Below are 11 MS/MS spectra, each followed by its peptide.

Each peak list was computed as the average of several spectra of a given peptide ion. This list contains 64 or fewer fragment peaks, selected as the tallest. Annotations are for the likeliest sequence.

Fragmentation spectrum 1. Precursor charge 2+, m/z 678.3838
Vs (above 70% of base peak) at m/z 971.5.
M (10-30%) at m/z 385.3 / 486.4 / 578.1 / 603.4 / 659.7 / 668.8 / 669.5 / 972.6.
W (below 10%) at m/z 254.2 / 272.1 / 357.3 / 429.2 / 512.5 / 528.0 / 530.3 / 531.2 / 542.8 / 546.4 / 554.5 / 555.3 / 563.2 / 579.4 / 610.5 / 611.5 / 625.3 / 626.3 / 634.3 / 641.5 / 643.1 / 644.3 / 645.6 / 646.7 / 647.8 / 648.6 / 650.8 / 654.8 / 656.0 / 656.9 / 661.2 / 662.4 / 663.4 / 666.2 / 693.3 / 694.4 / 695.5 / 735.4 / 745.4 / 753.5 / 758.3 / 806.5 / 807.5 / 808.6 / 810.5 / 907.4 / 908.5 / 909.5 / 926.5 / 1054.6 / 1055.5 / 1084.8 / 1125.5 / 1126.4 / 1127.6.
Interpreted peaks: y9 971.5; y9++ 486.4; y5 603.4; b4 385.3; precursor-H2O++ 669.5; y9 isotope 972.6; b8 753.5; b3-H2O 254.2; a4 357.3; b3 272.1; b8-H2O 735.4; y7 745.4
Peptide call: GTIIPEAAPVM(ox)LK
ID confidence: fairly high
From protein: Peroxiredoxin bcp1 (bcp1, O94561)

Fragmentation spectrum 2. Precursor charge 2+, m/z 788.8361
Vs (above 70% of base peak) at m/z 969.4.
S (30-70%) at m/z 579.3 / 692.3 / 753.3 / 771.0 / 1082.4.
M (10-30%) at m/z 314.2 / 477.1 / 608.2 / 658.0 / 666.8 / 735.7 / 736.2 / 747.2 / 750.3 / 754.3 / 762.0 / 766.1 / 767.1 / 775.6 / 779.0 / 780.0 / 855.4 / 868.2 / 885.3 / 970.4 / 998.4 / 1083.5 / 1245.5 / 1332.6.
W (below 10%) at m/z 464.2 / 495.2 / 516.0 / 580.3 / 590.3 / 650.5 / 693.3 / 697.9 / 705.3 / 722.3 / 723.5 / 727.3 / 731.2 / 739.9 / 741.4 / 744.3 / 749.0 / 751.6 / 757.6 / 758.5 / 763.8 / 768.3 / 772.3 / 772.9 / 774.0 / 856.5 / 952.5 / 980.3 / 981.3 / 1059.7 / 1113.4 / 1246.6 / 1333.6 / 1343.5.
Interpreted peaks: y8 969.4; y9 1082.4; y6 692.3; y5 579.3; y7 855.4; y11 1332.6; b5 608.2; y8 isotope 970.4; y10 1245.5; b4-H2O 477.1; y11++ 666.8; b7 885.3; b3-H2O 314.2; y9 isotope 1083.5; b8 998.4; y6 isotope 693.3; b6 722.3; y4 464.2; b5-H2O 590.3; b6-NH3 705.3; b4 495.2; b9 1113.4; y11 isotope 1333.6; y10 isotope 1246.6; y7 isotope 856.5; b11 1343.5; b8-H2O 980.3; y8-NH3 952.5
Peptide call: DESYINYLDDDSK
ID confidence: high
From protein: V-type proton ATPase subunit H (vma13, O14265)

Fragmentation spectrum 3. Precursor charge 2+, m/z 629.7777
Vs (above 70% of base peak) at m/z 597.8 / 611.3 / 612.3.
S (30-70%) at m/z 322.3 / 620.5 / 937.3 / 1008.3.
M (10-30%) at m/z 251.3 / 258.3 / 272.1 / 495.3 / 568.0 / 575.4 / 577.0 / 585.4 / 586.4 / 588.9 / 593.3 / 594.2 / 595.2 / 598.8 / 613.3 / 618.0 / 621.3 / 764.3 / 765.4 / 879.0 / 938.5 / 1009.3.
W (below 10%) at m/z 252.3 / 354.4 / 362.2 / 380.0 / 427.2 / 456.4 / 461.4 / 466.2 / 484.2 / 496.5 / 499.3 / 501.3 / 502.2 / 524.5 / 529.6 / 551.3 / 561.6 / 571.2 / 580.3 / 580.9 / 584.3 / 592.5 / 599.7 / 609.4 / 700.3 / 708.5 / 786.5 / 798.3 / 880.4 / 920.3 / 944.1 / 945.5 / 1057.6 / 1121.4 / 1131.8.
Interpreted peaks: y8 1008.3; b8 937.3; precursor-H2O++ 620.5; y2 322.3; y6 764.3; b2 251.3; y6 isotope 765.4; y8 isotope 1009.3; b4 495.3; b3-H2O 362.2; b5 609.4; y9 1121.4; b3 380.0; b8-NH3 920.3; y4 551.3; b6 708.5
Peptide call: HLEDNVNDM(ox)R
ID confidence: high
From protein: Exocyst complex component sec10 (sec10, O13705)

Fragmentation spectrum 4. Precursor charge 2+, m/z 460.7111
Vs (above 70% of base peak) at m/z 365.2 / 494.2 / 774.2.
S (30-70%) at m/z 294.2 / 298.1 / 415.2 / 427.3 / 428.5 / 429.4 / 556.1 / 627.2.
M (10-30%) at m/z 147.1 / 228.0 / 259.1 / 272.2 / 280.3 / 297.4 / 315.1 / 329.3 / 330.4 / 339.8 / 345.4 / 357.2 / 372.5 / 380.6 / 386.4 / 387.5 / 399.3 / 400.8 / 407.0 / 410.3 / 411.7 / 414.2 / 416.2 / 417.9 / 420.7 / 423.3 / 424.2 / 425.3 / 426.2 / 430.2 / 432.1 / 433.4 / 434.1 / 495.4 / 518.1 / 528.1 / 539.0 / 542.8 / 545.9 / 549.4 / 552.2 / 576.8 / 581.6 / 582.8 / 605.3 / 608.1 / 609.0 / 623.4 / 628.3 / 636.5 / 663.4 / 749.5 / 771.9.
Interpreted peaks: y4 494.2; y3 365.2; b6 774.2; b2 298.1; b4 556.1; b5 627.2; b3 427.3; y2 294.2; y5 623.4; y4 isotope 495.4; y5-H2O 605.3; y1 147.1; b5 isotope 628.3
Peptide call: E(pyro)WEEAFK
ID confidence: high
From protein: Uncharacterized AIM2 family protein C30D10.14 (SPBC30D10.14, O14359)

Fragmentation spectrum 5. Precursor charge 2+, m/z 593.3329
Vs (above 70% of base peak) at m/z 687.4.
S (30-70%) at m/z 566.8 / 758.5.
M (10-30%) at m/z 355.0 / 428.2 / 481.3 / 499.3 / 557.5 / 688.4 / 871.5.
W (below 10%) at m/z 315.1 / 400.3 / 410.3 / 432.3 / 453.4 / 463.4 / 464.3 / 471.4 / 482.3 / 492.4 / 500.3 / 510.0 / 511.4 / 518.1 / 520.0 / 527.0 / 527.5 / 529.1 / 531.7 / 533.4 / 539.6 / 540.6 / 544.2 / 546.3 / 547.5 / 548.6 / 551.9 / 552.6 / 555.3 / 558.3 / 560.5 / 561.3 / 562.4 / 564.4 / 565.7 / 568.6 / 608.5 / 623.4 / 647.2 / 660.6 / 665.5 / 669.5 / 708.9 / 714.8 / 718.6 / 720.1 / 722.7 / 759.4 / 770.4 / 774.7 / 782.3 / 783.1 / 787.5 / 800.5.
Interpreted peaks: y7 687.4; y8 758.5; b6 499.3; b6-H2O 481.3; y7 isotope 688.4; y9 871.5; b5 428.2; y8 isotope 759.4; b5-H2O 410.3; a5 400.3; b6 isotope 500.3; b6-H2O isotope 482.3; y5 533.4; b4 315.1; y4 432.3
Peptide call: GGSLLAPGTLGSR
ID confidence: high
From protein: Transcription initiation factor IIF subunit beta (tfg2, O94424)

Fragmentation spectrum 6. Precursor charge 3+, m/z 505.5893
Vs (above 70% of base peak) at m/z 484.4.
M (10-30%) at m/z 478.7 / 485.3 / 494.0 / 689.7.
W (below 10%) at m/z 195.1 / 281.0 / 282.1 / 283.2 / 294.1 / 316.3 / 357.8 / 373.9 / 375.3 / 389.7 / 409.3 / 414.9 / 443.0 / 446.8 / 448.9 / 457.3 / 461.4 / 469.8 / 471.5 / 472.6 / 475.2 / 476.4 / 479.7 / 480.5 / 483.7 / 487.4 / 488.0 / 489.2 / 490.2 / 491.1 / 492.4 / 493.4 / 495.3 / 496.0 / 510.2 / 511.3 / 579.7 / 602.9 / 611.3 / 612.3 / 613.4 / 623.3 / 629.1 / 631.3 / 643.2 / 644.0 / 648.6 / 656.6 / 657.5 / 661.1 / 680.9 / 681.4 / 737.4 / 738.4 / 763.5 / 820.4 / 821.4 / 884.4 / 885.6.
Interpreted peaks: y12++ 689.7; b6++ 316.3; y6 737.4; b8++ 446.8; b7++ 389.7; y10++ 611.3; y7 884.4; y5 623.3; b6 631.3; y4 510.2; y6 isotope 738.4; y3 409.3; b3 294.1; y7 isotope 885.6; b2 195.1
Peptide call: HGVTVHM(ox)NITSFR
ID confidence: high
From protein: Protein sly1 (sly1, O74534)

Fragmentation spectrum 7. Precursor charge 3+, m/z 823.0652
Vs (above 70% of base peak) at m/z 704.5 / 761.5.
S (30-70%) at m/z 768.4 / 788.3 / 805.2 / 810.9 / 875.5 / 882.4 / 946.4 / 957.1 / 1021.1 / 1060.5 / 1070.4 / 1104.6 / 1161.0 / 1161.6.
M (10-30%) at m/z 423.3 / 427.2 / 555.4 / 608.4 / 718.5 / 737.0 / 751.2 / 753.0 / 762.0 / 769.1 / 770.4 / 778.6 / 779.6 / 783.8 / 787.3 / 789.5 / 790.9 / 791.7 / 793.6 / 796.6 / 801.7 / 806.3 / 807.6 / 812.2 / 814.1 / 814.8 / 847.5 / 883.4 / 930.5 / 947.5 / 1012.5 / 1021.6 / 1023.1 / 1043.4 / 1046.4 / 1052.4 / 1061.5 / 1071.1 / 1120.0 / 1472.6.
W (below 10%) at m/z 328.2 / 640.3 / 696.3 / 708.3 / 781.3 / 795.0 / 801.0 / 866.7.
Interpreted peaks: y14++ 761.5; y13++ 704.5; b21++ 1161.0; b8 946.4; b9 1060.5; y8 882.4; y17++ 957.1; y19++ 1070.4; y18++ 1021.1; b20++ 1104.6; y15++ 810.9; y16++ 875.5; y7 768.4; b19++ 1023.1; b6 718.5; b14++ 793.6; y10 1052.4; y6 608.4; b16++ 930.5; b9 isotope 1061.5; b8 isotope 947.5; y3 423.3; b13++ 737.0; b13 1472.6; y8 isotope 883.4; b7 847.5; y20++ 1120.0; b9-NH3 1043.4; b4 427.2; b5 555.4; b12++ 708.3; b3 328.2
Peptide call: DLVVQYEVNPEEGLNC(cam)GGAYLK
ID confidence: high
From protein: Calnexin homolog (cal1, P36581)

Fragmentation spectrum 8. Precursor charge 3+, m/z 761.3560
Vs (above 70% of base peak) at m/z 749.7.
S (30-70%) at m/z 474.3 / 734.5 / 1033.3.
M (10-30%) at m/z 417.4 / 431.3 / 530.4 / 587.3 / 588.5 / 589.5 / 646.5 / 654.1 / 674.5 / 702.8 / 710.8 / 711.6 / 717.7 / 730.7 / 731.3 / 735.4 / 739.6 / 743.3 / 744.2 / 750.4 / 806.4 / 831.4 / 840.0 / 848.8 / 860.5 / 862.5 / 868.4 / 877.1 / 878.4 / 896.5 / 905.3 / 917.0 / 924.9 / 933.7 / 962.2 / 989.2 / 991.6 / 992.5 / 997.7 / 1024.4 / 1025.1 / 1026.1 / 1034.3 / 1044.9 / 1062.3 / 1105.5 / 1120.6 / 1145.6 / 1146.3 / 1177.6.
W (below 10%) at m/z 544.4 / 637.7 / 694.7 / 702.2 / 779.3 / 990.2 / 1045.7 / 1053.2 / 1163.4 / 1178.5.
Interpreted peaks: y18++ 1033.3; b7 734.5; b5 474.3; b6 587.3; b8 862.5; y15++ 905.3; y6 674.5; b7 isotope 735.4; y11++ 637.7
Peptide call: ESADALM(ox)QFGSYEYATELLK
ID confidence: fairly high
From protein: Peroxide stress-activated histidine kinase mak2 (mak2, O14002)

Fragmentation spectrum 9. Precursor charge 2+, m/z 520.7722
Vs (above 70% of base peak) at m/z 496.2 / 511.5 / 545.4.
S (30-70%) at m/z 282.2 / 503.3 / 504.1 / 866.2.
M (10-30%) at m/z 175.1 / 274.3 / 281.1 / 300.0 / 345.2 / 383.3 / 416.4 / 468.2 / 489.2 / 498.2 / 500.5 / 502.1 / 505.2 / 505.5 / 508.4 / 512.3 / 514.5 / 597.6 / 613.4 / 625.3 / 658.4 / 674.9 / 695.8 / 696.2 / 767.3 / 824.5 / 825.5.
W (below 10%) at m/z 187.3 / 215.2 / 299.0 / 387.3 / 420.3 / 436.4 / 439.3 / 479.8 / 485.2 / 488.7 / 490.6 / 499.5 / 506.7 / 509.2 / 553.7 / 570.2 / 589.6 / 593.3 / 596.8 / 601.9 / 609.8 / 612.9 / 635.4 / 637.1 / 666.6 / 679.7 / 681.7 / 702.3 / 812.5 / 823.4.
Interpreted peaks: y5 545.4; precursor-H2O++ 511.5; b5 496.2; b9 866.2; b8 767.3; y2 274.3; y4 416.4; y6 658.4; y3 345.2; b4 383.3; b7 696.2; b6 625.3; y1 175.1
Peptide call: E(pyro)AEAIEAAVR
ID confidence: high
From protein: 3-isopropylmalate dehydrogenase (leu1, P18869)

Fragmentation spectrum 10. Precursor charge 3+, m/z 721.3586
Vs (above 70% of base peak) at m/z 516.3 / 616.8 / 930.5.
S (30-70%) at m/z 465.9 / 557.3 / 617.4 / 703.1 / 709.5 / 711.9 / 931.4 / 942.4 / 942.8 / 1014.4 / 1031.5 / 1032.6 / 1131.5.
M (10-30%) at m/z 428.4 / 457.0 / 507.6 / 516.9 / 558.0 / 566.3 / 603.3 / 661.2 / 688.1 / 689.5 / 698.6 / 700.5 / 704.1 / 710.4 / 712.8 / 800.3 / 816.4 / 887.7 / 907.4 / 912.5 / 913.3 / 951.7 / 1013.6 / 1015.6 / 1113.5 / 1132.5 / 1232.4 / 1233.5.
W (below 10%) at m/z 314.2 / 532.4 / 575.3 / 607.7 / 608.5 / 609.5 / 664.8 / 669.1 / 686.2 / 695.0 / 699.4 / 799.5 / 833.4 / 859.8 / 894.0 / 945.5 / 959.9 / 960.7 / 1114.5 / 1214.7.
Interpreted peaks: y9 930.5; b11++ 616.8; y10++ 516.3; y10 1031.5; y9++ 465.9; b10 1131.5; b9-H2O or y10-NH3 1014.4; y10 isotope 1032.6; y9 isotope 931.4; y9-H2O 912.5; b10-H2O or y11-NH3 1113.5; y6 603.3; y18++ 951.7; b10 isotope 1132.5; b3-H2O or y3-NH3 314.2; y5 532.4; y8 833.4; b8 945.5; b5 575.3; y12++ 609.5; b16++ 859.8; b18++ 959.9; y13-H2O++ 664.8; b7-NH3 799.5
Peptide call: FIANELQESVTPTEASNSPK
ID confidence: high
From protein: Peptidyl-prolyl cis-trans isomerase pin1 (pin1, O74448)

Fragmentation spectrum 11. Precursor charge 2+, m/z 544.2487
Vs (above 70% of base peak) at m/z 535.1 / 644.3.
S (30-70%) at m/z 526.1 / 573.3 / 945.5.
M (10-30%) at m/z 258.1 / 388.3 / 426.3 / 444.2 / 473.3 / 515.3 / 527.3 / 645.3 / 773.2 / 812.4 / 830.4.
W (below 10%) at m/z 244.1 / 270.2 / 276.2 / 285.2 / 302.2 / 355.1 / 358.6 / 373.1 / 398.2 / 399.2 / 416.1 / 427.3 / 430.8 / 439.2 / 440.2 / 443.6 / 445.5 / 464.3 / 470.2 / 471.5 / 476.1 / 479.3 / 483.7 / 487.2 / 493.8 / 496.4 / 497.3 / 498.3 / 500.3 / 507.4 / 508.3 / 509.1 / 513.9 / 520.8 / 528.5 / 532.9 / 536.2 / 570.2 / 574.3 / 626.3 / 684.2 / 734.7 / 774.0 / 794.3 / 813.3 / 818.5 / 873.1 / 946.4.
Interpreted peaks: y6 644.3; precursor-H2O++ 535.1; y5 573.3; y9 945.5; b6 515.3; y8 830.4; b3 258.1; y9++ 473.3; b5 444.2; y6 isotope 645.3; b9 812.4; y9 isotope 946.4; b6-H2O 497.3; y2 276.2; y5 isotope 574.3; a6 487.2; b9-H2O 794.3; y6-H2O 626.3
Peptide call: AADGEAPAEEK
ID confidence: high
From protein: Large ribosomal subunit protein P1A (rpp101, P17476)

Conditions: The sample analysed here came from Schizosaccharomyces pombe. How were the ions fragmented? By CID. MS2 resolution: low (0.5 m/z tolerance).